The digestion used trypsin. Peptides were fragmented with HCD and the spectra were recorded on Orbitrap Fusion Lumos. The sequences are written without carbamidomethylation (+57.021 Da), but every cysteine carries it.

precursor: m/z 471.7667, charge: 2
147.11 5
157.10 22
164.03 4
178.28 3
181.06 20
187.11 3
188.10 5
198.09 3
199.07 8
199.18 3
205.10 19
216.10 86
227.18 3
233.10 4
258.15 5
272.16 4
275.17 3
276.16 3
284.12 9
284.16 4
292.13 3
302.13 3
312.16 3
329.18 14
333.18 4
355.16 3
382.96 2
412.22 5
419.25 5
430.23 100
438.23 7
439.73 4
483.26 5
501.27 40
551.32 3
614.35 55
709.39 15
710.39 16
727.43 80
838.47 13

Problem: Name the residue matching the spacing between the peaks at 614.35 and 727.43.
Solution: gap=113.08; residue=leucine or isoleucine (L/I); residue mass=113.08

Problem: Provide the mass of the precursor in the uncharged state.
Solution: 941.519 Da, which is the difference m/z − 1.00728 multiplied by 2.

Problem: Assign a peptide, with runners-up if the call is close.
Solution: SQILAPGEK
Conf.: secure

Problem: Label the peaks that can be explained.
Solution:
ion	m/z
y4	430.23
b2	216.10
y7	727.43
y6	614.35
y5	501.27
b3	329.18
y8-NH3	838.47
PGE internal	284.12
b2-NH3	199.07
y4-H2O	412.22
y5-H2O	483.26
y8-H2O^2	419.25
y2-H2O	258.15
y1	147.11
a2	188.10
y3	333.18
b2-H2O	198.09
b3-NH3	312.16
y2	276.16
APGE internal	355.16
IL-CO internal	199.18
IL internal	227.18